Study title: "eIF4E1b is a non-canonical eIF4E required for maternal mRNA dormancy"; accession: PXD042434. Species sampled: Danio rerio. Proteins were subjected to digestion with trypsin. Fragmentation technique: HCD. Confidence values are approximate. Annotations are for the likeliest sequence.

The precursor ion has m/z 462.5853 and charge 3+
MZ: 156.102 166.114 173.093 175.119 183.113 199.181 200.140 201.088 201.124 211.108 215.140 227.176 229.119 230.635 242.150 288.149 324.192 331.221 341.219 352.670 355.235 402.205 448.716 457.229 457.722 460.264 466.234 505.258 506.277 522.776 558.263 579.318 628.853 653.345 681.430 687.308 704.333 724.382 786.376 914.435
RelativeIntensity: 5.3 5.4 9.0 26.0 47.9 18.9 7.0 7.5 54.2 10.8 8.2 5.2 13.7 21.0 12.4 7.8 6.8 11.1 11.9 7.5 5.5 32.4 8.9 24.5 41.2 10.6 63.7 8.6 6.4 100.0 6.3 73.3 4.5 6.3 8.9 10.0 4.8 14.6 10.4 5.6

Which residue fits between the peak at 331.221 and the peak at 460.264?
The match is glutamate (E): gap 129.043, residue mass 129.043.

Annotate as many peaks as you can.
y2(2+) = 166.114, y1 = 175.119, int(LL-CO) = 199.181, a2 = 201.124, b2-H2O = 211.108, int(LL) = 227.176, b2 = 229.119, y3(2+) = 230.635, int(LQ) = 242.150, y4(2+) = 288.149, b3-H2O = 324.192, y2 = 331.221, int(LQV) = 341.219, y5(2+) = 352.670, int(LLQ) = 355.235, y6(2+) = 402.205, y7-H2O(2+) = 457.229, y7-NH3(2+) = 457.722, y3 = 460.264, y7(2+) = 466.234, y8(2+) = 522.776, y4-NH3 = 558.263, y9(2+) = 579.318, y10(2+) = 628.853, y5-NH3 = 687.308, y5 = 704.333, y6-NH3 = 786.376, y7-NH3 = 914.435

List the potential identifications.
{"EVLLQVEDERR": "99%"}

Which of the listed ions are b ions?
b2.